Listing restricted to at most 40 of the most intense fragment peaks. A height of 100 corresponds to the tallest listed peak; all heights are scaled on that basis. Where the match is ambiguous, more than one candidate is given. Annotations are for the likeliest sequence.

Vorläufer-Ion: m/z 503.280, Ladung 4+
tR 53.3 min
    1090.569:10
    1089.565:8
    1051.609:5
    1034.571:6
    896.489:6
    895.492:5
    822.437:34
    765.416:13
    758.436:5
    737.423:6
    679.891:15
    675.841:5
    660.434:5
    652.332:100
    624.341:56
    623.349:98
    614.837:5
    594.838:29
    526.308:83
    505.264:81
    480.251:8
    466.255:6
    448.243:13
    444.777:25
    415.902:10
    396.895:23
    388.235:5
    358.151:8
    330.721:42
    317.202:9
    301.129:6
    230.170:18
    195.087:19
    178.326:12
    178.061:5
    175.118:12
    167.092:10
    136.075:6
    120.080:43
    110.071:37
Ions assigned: 175.118 (y1+), 660.434 (y3+), 330.721 (y3++), 388.235 (y4++), 444.777 (y5++), 1051.609 (y6+), 526.308 (y6++), 594.838 (y7++), 396.895 (y7+++), 623.349 (y8++), 415.902 (y8+++), 679.891 (y9++), 317.202 (b1+), 448.243 (b2+), 505.264 (b3+), 652.332 (b4+), 765.416 (b5+), 822.437 (b6+), 480.251 (b7++), 675.841 (b10++), 758.436 (y4-NH3+), 614.837 (y8-NH3++), 624.341 (a4+), 737.423 (a5+), 167.092 (GH-CO internal), 195.087 (GH internal), 301.129 (HY internal), 358.151 (GHY internal), 110.071 (imm. H), 120.080 (imm. F), 136.075 (imm. Y), 230.170 (tag ion)
Rank 1: [TMT6plex]-SMGFIGHYLDQK[TMT6plex]R
Estimated probability: 99%
Modified residues: a TMT 6/10/11-plex tag on the N-terminus and a TMT 6/10/11-plex tag on K12
Elemental formula: C85[13C]8H146N22[15N]2O23S
Calculated mass: 2009.0922 Da
Matched intensity: 93%
Residues the ladder does not order: Q11-K12

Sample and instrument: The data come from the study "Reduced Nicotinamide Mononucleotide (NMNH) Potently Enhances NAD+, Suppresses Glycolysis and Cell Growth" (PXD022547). The sample was prepared from Homo sapiens. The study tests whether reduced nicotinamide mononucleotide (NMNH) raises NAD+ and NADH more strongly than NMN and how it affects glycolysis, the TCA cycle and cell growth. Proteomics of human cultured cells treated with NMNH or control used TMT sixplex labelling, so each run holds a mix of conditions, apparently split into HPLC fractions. Sample conditions: material: cultured cells. Digest: trypsin. These are HCD spectra acquired on Orbitrap Fusion Lumos.